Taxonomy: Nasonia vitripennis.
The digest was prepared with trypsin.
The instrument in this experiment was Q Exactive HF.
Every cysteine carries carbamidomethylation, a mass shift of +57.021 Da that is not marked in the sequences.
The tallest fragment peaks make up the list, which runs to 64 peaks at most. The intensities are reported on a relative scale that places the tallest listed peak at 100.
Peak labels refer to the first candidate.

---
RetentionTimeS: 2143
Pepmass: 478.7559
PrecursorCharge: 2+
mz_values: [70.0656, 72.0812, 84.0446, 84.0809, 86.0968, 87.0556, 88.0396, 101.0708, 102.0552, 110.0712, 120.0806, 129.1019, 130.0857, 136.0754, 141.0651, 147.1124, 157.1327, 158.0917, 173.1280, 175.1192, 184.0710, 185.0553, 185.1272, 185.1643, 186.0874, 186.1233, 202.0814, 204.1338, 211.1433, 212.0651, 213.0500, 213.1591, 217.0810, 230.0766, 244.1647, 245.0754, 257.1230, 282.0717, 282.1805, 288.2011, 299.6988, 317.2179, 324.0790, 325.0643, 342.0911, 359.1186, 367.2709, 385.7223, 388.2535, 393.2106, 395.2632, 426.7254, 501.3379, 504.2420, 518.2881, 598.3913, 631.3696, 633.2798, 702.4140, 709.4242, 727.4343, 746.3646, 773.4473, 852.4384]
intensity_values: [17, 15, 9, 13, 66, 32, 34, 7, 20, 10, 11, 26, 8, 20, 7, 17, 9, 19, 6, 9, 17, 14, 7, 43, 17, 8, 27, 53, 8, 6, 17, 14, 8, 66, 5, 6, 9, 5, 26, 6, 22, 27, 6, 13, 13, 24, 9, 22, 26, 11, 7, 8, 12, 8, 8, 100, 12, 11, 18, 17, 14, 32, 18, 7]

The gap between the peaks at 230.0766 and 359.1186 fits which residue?
The difference is 129.0420, which corresponds to glutamate (E), residue mass 129.0426.

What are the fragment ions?
147.11 (y1 +K) | 204.13 (y2 +G) | 317.22 (y3 +I) | 388.25 (y4 +A) | 501.34 (y5 +L) | 598.39 (y6 +P) | 299.70 (y6^2) | 727.43 (y7 +E) | 230.08 (b2 +ND) | 359.12 (b3 +E) | 129.10 (y1-18) | 130.09 (y1-17) | 186.12 (y2-18) | 709.42 (y7-18) | 212.07 (b2-18) | 213.05 (b2-17) | 342.09 (b3-17) | 87.06 (a1) | 202.08 (a2) | 157.13 (int(LA-28)) | 185.13 (int(LA)) | 211.14 (int(PL)) | 217.08 (int(DE-28)) | 245.08 (int(DE)) | 282.18 (int(PLA)) | 395.26 (int(PLAI)) | 70.07 (imm P) | 84.04 (imm E-18) | 84.08 (imm K-17) | 86.10 (imm L/I) | 88.04 (imm D) | 102.06 (imm E)

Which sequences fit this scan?
NDEPLAIGK
Posterior probability: 99%

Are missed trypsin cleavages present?
None present.

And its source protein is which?
transketolase (100115215, A0A7M7G1J0), residues 488 to 496.